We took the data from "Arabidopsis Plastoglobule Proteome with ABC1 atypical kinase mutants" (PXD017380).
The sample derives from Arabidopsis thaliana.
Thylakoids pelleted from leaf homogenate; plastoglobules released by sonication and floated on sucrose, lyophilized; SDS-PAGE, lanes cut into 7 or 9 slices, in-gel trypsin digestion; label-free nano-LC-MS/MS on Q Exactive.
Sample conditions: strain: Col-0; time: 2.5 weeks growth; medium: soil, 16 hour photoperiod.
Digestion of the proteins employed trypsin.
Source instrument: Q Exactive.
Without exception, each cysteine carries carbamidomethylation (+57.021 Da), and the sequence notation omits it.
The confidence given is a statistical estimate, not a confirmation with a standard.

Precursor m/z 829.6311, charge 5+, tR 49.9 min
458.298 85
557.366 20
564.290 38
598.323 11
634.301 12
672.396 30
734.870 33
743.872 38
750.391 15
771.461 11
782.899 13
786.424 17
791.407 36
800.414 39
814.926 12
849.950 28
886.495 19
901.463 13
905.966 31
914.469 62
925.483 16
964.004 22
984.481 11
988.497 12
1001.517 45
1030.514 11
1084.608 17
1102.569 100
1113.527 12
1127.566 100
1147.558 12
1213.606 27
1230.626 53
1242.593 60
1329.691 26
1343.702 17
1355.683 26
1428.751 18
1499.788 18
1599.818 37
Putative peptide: AQEAVVNGRPFSETLVEVLYNINEQLQTDDVDVPLTK [0.90]
Formula: C182H291N47O63
Matched intensity: 66%
Matched peaks: 458.30 is y4; 557.37 is y5; 598.32 is b6; 672.40 is y6; 734.87 is b14-H2O++; 743.87 is b14++; 771.46 is y7; 791.41 is b15-H2O++; 800.41 is b15++; 849.95 is b16++; 886.50 is y8; 905.97 is b17-NH3++; 914.47 is b17++; 925.48 is b9; 964.00 is b18++; 984.48 is y9-NH3; 1001.52 is y9; 1102.57 is y10; 1213.61 is y11-NH3; 1230.63 is y11; 1329.69 is y23++; 1343.70 is y12; 1599.82 is b15